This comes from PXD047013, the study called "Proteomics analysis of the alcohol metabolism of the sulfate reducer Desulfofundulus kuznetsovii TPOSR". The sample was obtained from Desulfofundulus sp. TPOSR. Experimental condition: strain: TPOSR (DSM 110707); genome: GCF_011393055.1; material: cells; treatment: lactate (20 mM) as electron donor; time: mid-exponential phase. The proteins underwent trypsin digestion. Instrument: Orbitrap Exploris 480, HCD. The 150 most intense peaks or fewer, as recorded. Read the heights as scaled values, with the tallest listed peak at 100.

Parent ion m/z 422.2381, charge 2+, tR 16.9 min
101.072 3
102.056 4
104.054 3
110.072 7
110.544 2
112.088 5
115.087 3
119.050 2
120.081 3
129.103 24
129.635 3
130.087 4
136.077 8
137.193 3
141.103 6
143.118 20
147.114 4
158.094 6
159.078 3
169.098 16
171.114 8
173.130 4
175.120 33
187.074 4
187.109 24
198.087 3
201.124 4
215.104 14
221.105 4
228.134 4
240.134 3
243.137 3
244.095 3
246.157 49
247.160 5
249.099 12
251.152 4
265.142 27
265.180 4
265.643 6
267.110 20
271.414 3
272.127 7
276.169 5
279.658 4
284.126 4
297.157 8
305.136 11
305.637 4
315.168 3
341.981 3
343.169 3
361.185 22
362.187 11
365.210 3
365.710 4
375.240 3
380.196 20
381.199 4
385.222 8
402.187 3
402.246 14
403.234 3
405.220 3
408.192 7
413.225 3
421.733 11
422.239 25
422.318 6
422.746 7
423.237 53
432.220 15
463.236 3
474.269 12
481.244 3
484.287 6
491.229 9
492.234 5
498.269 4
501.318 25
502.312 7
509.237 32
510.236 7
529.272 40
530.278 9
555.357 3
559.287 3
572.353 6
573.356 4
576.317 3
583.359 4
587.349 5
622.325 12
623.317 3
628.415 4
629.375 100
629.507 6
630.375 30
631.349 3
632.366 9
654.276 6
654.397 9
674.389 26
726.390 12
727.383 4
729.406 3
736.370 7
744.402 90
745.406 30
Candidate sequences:
  VDGAVNIR (near certain, 99%)
Theoretical neutral mass: 842.4610 Da
Mass error: +0.7 ppm
Matched intensity: 38%
Backbone bonds with an ion: 6 of 7
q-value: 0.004
Precursor neutral mass: 842.462 Da
Specificity: one end was not made by the enzyme
Fragment annotation:
y6 629.38
y7 744.40
y1 175.12
y6+i 630.38
y7+i 745.41
precursor^2 422.24
y4 501.32
a2 187.11
b2 215.10
y3 402.25
y7-H2O 726.39
y3-NH3 385.22
b3 272.13
y5 572.35
y1-NH3 158.09
y4-NH3 484.29
immonium R-NH3 112.09
y7-NH3 727.38
internal GAV 228.13
y5+i 573.36
internal DGA 244.10